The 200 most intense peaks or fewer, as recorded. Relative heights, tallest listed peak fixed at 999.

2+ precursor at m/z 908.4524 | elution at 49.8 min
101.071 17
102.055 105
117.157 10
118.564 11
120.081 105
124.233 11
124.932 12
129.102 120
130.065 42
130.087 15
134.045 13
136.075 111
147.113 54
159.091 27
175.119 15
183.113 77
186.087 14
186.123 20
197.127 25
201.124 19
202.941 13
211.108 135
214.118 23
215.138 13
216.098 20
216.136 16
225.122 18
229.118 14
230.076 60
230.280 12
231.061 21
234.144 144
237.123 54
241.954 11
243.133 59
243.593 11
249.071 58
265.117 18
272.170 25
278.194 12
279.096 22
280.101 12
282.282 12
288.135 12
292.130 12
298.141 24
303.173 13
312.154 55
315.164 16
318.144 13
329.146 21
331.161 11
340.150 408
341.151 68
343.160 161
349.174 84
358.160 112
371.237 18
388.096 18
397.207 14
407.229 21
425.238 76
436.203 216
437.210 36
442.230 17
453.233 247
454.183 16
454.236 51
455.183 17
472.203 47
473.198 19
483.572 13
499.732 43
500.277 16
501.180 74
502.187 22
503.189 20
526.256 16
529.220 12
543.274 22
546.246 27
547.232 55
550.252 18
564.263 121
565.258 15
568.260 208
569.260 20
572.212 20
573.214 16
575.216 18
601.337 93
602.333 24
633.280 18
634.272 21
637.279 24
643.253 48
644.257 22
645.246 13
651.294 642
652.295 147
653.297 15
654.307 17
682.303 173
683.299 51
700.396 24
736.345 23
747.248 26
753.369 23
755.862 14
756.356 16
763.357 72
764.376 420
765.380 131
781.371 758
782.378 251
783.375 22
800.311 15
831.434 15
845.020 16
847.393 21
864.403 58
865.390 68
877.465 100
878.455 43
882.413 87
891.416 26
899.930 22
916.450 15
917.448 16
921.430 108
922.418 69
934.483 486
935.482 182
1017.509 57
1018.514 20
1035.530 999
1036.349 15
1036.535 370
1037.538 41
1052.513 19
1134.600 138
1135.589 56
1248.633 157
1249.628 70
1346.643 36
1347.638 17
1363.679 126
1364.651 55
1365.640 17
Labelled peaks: 101.071 is imm(Q), 102.055 is imm(E), 129.102 is y1-18, 130.087 is y1-17, 147.113 is y1, 183.113 is a2, 186.123 is NV-28 internal, 201.124 is VT internal, 211.108 is b2, 214.118 is NV internal, 215.138 is EL-28 internal, 216.098 is SQ internal, 216.136 is y2-18, 225.122 is EL-18 internal, 229.118 is VE internal, 230.076 is DN internal, 234.144 is y2, 243.133 is EL internal, 312.154 is a3, 315.164 is NVT internal, 329.146 is DNV internal, 331.161 is y3-18, 340.150 is b3, 341.151 is b3 isotope, 343.160 is LDN internal, 349.174 is y3, 358.160 is ELD internal, 425.238 is a4, 436.203 is y4, 437.210 is y4 isotope, 442.230 is LDNV internal, 453.233 is b4, 454.236 is b4 isotope, 472.203 is ELDN internal, 546.246 is y5-18, 547.232 is y5-17, 550.252 is b5-18, 564.263 is y5, 568.260 is b5, 569.260 is b5 isotope, 633.280 is y6-18, 634.272 is y6-17, 651.294 is y6, 652.295 is y6 isotope, 653.297 is y6 2nd isotope, 654.307 is a6, 682.303 is b6, 763.357 is b7-18, 764.376 is y7, 765.380 is y7 isotope, 781.371 is b7, 782.378 is b7 isotope, 783.375 is b7 2nd isotope, 864.403 is b8-18, 865.390 is b8-17, 877.465 is y8, 882.413 is b8, 899.930 is parent-17^2, 917.448 is y9-17, 921.430 is b9-18, 922.418 is b9-17, 934.483 is y9, 935.482 is y9 isotope, 1035.530 is y10, 1036.535 is y10 isotope, 1037.538 is y10 2nd isotope, 1134.600 is y11, 1248.633 is y12, 1249.628 is y12 isotope, 1346.643 is y13-17, 1347.638 is y13-17 isotope, 1363.679 is y13
Assignment: (pyro)-QVELDNVTGLLSQSDSK
Confidence: 0.99
Modifications: cyclisation to pyroglutamate on the N-terminus | Molecular formula: C76H126N20O31 | Monoisotopic mass: 1814.8898 Da | Mass error: +0.3 ppm | Cleavages seen: 15 of 16 | Species: Homo sapiens

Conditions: Sampled organism(s): Homo sapiens. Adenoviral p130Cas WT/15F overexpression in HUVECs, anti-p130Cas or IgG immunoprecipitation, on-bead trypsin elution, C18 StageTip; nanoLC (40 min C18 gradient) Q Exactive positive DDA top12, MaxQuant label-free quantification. Sample conditions: strain: HUVEC; material: endothelial cell lysate immunoprecipitate; genotype: p130Cas 15F mutant overexpression; treatment: VEGF; time: 60 min; extract: p130Cas IP; method: nanoLC-MS/MS Q Exactive, label-free DDA. Tandem mass spectra were obtained by HCD.